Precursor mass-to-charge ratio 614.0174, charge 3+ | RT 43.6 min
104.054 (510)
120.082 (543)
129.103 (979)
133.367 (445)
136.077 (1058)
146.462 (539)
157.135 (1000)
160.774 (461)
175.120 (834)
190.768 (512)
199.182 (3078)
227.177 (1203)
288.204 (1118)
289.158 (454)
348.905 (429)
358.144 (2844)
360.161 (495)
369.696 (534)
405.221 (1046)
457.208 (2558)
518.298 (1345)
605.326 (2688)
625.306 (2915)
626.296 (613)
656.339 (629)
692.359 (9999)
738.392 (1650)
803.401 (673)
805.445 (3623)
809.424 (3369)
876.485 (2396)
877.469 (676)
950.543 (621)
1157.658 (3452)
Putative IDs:
1. IIPMEVPALAISSTEIR	99%
Modified residues: none
Calculated mass: 1839.0176 Da
Intensity explained: 66%
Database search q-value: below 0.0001
Measured neutral mass: 1839.030 Da
Fragment annotation: 104.054: Imm-M, 175.120: y1, 199.182: a2, 227.177: b2, 288.204: y2, 358.144: int(PME), 360.161: int(MEV), 518.298: y4, 605.326: y5, 625.306: int(PMEVPA), 692.359: y6, 805.445: y7, 876.485: y8, 1157.658: y11

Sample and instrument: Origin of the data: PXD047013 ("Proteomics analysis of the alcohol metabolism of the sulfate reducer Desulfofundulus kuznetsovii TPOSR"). The sample under study is from Desulfofundulus sp. TPOSR. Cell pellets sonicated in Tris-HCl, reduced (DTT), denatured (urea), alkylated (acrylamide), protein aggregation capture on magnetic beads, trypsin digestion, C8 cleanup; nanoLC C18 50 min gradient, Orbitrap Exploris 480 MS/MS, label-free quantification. Sample conditions: strain: TPOSR (DSM 110707); genome: GCF_011393055.1; material: cells; treatment: lactate (20 mM) as electron donor; time: mid-exponential phase. The proteins underwent trypsin digestion. Note that the data were acquired on Orbitrap Exploris 480 with HCD fragmentation.